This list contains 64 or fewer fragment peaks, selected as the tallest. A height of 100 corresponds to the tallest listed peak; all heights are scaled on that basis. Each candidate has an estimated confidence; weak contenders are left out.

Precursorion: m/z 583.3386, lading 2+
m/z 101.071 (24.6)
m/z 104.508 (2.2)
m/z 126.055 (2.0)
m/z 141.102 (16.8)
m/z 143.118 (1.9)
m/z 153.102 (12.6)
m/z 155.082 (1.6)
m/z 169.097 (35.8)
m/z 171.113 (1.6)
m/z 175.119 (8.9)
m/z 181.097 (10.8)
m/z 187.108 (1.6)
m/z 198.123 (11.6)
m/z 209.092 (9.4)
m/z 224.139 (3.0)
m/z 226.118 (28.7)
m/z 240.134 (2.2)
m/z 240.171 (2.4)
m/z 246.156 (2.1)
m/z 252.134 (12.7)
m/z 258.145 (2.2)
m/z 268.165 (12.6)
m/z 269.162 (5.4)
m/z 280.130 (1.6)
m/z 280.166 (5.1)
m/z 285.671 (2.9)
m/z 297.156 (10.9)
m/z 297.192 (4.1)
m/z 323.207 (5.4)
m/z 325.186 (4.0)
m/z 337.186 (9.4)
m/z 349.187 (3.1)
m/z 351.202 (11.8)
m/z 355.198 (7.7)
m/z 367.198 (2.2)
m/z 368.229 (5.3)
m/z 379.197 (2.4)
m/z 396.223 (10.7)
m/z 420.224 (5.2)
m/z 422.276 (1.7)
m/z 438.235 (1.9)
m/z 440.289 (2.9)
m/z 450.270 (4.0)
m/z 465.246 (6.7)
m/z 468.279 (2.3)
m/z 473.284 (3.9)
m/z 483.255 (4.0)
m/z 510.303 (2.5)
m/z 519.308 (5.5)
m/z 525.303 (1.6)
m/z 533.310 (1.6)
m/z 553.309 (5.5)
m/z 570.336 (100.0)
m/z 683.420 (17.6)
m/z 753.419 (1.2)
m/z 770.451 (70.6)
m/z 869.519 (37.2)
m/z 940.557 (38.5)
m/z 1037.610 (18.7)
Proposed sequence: [Carbamidomethyl]-APAVSLPGAVAR
Confidence: medium
Observed mass: 1164.663 Da
What each peak is: 175.119 -> y1; 246.156 -> y2; 473.284 -> y5; 570.336 -> y6; 285.671 -> y6^2+; 683.420 -> y7; 770.451 -> y8; 869.519 -> y9; 940.557 -> y10; 1037.610 -> y11; 519.308 -> y11^2+; 226.118 -> b2; 297.156 -> b3; 396.223 -> b4; 483.255 -> b5; 553.309 -> y6-NH3; 753.419 -> y8-NH3; 510.303 -> y11-H2O^2+; 465.246 -> b5-H2O; 101.071 -> a1; 198.123 -> a2; 269.162 -> a3; 368.229 -> a4; 141.102 -> int(PA-CO); 143.118 -> int(AV-CO); 155.082 -> int(PG); 169.097 -> int(PA); 171.113 -> int(AV); 187.108 -> int(VS); 240.134 -> int(AVS-H2O); 258.145 -> int(AVS); 268.165 -> int(PAV); 325.186 -> int(PGAV); 355.198 -> int(PAVS); 468.279 -> int(PAVSL)

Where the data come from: Species of origin: Chlorella vulgaris. Conditions of this sample: material: whole cells; treatment: spark discharge; extract: pellet; time: directly processed. Enzymatic digestion was performed using trypsin. MS instrument: Q Exactive | fragmentation: HCD.